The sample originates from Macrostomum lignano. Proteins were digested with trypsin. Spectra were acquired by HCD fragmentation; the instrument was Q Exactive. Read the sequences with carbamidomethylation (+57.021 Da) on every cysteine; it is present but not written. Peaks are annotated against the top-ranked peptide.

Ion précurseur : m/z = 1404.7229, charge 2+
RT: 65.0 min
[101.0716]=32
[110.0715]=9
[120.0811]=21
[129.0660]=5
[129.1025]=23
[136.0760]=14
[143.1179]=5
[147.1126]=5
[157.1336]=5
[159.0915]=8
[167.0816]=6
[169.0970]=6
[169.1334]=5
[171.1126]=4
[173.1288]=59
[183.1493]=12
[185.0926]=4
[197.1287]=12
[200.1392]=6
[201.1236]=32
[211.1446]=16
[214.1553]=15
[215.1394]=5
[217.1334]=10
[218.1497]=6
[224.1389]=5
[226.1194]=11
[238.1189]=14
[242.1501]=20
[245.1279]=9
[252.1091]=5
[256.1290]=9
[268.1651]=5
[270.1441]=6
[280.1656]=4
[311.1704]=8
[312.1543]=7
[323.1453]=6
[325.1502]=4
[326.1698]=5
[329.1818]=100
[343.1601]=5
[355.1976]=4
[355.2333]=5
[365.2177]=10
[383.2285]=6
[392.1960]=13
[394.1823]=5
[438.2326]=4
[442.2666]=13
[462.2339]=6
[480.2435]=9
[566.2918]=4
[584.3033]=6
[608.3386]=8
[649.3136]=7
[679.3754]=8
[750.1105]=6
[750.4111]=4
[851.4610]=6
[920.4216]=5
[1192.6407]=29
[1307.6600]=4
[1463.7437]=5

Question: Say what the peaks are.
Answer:
| m/z | ion |
|---|---|
| 147.1126 | y(1)+ +K |
| 218.1497 | y(2)+ +A |
| 365.2177 | y(3)+ +F |
| 480.2435 | y(4)+ +D |
| 608.3386 | y(5)+ +K |
| 679.3754 | y(6)+ +A |
| 750.4111 | y(7)+ +A |
| 851.4610 | y(8)+ +T |
| 1192.6407 | y(11)+ +PLM |
| 1307.6600 | y(12)+ +D |
| 1463.7437 | y(14)+ +GV |
| 201.1236 | b(2)+ +SI |
| 329.1818 | b(3)+ +Q |
| 442.2666 | b(4)+ +L |
| 129.1025 | y(1)-H2O+ |
| 200.1392 | y(2)-H2O+ |
| 462.2339 | y(4)-H2O+ |
| 311.1704 | b(3)-H2O+ |
| 312.1543 | b(3)-NH3+ |
| 173.1288 | a(2)+ |
| 129.0660 | AG internal |
| 167.0816 | PS-H2O internal |
| 169.0970 | AP internal |
| 183.1493 | LP-CO internal |
| 185.0926 | PS internal |
| 211.1446 | LP internal |
| 214.1553 | IQ-CO internal |
| 217.1334 | PF-CO internal |
| 238.1189 | PSA-H2O internal |
| 242.1501 | IQ internal |
| 245.1279 | PF internal |
| 256.1290 | PSA internal |
| 326.1698 | DPL internal |
| 343.1601 | AGVD internal |
| 355.2333 | IQL internal |
| 392.1960 | PFF internal |
| 649.3136 | PFFWA internal |
| 101.0716 | imm. Q |
| 120.0811 | imm. F |
| 159.0915 | imm. W |

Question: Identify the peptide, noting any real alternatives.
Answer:
  SIQLPSAPFFWAGVDPLMTAAKDFAK | 0.99

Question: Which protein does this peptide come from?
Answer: VWFD domain-containing protein (A0A1I8H5S9), residues 1762 to 1787; the same sequence is also encoded elsewhere (other genes: 3).

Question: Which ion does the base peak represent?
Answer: The ion b(3)+ accounts for m/z 329.1818: the first 3 residues (SIQ), charge 1+.

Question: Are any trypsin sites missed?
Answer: The missed-cleavage count is 1, with no cut after K22.

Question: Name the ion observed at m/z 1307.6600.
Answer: It is y(12)+ at m/z 1307.6600: the last 12 residues (DPLMTAAKDFAK), charge 1+.